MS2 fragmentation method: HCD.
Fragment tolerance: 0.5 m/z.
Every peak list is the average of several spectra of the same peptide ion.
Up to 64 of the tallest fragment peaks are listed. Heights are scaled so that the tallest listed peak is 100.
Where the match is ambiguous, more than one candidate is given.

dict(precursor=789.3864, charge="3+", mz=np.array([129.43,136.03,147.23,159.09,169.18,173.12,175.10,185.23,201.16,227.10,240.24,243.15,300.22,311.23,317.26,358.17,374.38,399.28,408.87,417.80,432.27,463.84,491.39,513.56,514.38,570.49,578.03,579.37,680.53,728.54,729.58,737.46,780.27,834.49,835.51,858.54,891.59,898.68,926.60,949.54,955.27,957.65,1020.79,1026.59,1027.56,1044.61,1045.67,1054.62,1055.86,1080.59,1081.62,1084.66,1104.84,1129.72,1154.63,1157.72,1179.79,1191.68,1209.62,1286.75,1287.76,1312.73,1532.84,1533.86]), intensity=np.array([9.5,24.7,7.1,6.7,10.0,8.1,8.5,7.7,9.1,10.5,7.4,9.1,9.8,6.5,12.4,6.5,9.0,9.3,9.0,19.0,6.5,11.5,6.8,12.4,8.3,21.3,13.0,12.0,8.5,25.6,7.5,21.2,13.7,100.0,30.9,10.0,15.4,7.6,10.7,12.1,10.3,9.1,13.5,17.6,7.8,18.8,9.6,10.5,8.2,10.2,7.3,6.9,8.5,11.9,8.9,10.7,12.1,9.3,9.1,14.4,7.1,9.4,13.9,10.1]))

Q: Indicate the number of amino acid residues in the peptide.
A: It contains 22 residues.

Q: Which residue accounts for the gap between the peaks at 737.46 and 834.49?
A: The spacing of 97.03 matches proline (P), whose residue mass is 97.05.

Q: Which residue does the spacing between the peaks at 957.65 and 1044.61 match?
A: The spacing comes out at 86.96. That corresponds to serine (S), residue mass 87.03.

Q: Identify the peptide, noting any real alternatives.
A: FGLSARPEVSIEMDPGTFDAAR (0.99)

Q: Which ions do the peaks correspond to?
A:
175.10	y1
317.26	y3
159.09	y3^2
432.27	y4
579.37	y5
680.53	y6
737.46	y7
834.49	y8
417.80	y8^2
949.54	y9
1080.59	y10
1209.62	y11
858.54	b8
957.65	b9
1044.61	b10
1157.72	b11
1286.75	b12
1532.84	b14
1026.59	b10-H2O
570.49	b11-H2O^2
300.22	b3-H2O or y3-NH3
835.51	y8 13C
1045.67	b10 13C
1287.76	b12 13C
1533.86	b14 13C

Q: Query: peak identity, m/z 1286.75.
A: m/z 1286.75 is labelled b12, which refers to the first 12 residues (FGLSARPEVSIE), charge 1+.

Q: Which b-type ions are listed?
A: b8, b9, b10, b11, b12 and b14.

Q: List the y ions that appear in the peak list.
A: y1, y3, y4, y5, y6, y7, y8, y9, y10 and y11.

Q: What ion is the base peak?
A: Ion: y8. m/z: 834.49. Corresponds to the last 8 residues (PGTFDAAR), charge 1+.